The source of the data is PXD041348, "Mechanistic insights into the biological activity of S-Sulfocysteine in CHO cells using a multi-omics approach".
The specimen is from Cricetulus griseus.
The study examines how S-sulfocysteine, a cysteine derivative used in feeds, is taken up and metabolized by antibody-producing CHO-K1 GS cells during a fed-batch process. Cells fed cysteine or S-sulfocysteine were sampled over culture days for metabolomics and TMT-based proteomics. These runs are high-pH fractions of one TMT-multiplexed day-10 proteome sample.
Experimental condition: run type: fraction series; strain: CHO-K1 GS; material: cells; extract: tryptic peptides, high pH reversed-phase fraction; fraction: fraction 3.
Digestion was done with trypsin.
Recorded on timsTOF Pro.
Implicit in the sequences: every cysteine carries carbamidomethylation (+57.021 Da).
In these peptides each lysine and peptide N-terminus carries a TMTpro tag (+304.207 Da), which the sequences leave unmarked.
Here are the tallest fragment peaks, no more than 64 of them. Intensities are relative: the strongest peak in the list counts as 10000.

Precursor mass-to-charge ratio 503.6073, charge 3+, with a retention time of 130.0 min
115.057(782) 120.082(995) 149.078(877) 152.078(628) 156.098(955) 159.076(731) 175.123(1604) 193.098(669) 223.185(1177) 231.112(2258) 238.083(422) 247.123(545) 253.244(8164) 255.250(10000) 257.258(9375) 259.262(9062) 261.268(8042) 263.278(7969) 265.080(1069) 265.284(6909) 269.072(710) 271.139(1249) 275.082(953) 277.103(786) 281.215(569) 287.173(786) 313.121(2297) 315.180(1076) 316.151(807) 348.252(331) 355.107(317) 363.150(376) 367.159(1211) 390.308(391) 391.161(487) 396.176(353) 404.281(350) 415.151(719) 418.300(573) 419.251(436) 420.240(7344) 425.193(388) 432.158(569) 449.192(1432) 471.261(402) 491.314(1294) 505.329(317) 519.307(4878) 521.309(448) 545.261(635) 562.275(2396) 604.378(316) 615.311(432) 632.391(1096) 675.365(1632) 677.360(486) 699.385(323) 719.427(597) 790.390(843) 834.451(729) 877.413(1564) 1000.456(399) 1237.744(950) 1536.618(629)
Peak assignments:
| m/z | ion |
|---|---|
| 449.192 | y3 +CNR |
| 562.275 | y4 +L |
| 675.365 | y5 +L |
| 790.390 | y6 +D |
| 877.413 | y7 +S |
| 420.240 | b1 +D |
| 519.307 | b2 +V |
| 632.391 | b3 +I |
| 719.427 | b4 +S |
| 834.451 | b5 +D |
| 432.158 | y3-NH3 |
| 491.314 | a2 |
| 316.151 | internal ISD |
Shortlist:
1. DVISDLLCNR: almost certain, 99%
Mods: only the fixed ones | Calculated monoisotopic mass: 1507.7989 Da | Bonds covered: 7 of 9 | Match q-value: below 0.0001 | Precursor neutral mass: 1507.800 Da | Residues whose order the peaks leave open: C8-R10